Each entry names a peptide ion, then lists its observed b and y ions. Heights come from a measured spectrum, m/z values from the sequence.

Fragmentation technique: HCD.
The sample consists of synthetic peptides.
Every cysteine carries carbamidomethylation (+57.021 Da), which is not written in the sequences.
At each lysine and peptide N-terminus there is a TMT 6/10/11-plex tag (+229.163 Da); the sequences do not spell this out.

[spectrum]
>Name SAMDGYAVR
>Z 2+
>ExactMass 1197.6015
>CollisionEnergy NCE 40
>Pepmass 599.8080
    Peak m/z    Abundance   Annotation
======================================
     175.119          999           y1
     274.187           40           y2
     317.202          120           b1
     388.239          110           b2
     519.280           60           b3
     565.309          539           y5
     634.307          240           b4
     680.336           40           y6
     691.328          320           b5
     854.392          190           b6
     882.414           60           y8
     925.429          120           b7
    1024.497           40           b8

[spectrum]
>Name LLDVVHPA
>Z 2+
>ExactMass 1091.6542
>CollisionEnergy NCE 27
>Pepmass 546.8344
    Peak m/z    Abundance   Annotation
======================================
     187.108          999           y2
     324.167          130           y3
     343.254           20           b1
     453.784          789        b6^2+
     456.338           10           b2
     502.311           40        b7^2+
     522.303           50           y5
     571.365          110           b3
     670.434           70           b4
     769.502          330           b5
     906.561          200           b6

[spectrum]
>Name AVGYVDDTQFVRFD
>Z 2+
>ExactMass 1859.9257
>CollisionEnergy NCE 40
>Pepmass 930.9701
    Peak m/z    Abundance   Annotation
======================================
     281.113           90           y2
     301.207          999           b1
     400.276          380           b2
     437.214           90           y3
     457.297          370           b3
     536.283           40           y4
     620.361          490           b4
     683.351           40           y5
     719.429          220           b5
     790.917           40       b12^2+
     811.410           30           y6
     834.456          170           b6
     912.457          509           y7
     949.483          260           b7
    1027.484          180           y8
    1050.531           70           b8
    1142.511           40           y9
    1178.589           50           b9
    1241.580           40          y10
    1461.664           70          y12

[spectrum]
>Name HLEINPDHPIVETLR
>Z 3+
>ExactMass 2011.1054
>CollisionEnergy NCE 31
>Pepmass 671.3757
    Peak m/z    Abundance   Annotation
======================================
     175.119          213           y1
     305.182           64        b3^2+
     361.724           42        b4^2+
     367.229          106           b1
     389.251           64           y3
     414.253          106        y7^2+
     418.745          149        b5^2+
     480.313           85           b2
     482.782          149        y8^2+
     518.293           64           y4
     524.785           64        b7^2+
     588.822          106       y10^2+
     593.314          234        b8^2+
     609.356          255           b3
     617.362          191           y5
     641.841           42        b9^2+
     702.386           21       y12^2+
     722.440          149           b4
     730.446          128           y6
     812.438           42       b12^2+
     827.499          999           y7
     836.483          298           b5
     964.557           85           y8
    1048.562          276           b7
    1079.584           21           y9
    1176.637           42          y10